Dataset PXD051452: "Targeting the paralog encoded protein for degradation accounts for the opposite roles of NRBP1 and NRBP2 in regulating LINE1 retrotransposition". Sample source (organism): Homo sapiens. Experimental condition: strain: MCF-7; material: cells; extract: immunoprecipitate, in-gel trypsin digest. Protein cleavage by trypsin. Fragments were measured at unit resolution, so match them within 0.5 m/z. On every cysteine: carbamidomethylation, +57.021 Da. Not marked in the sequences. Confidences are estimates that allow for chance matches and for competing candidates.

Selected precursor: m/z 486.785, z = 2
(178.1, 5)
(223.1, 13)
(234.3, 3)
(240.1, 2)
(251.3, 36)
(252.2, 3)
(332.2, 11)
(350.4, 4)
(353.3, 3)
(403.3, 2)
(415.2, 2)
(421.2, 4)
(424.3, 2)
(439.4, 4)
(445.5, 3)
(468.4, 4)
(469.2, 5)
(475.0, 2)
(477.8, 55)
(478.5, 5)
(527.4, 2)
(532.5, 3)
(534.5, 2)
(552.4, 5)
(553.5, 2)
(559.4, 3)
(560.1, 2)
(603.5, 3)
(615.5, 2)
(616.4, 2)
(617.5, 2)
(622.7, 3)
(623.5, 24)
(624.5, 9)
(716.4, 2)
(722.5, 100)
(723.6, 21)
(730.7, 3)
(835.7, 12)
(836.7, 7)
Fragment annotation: 439.4 y3 | 552.4 y4 | 623.5 y5 | 722.5 y6 | 835.7 y7 | 251.3 b2 | 350.4 b3 | 332.2 b3-18 | 403.3 b4-18 | 223.1 a2 | 477.8 precursor-18^2+ | 553.5 y4 M+1 | 624.5 y5 M+1 | 723.6 y6 M+1 | 836.7 y7 M+1
Best hit: HLVALYTR
Confidence in the match: 99%
PTMs: none
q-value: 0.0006
Precursor neutral mass: 971.555 Da
Residues whose order the peaks leave open: Y6-R8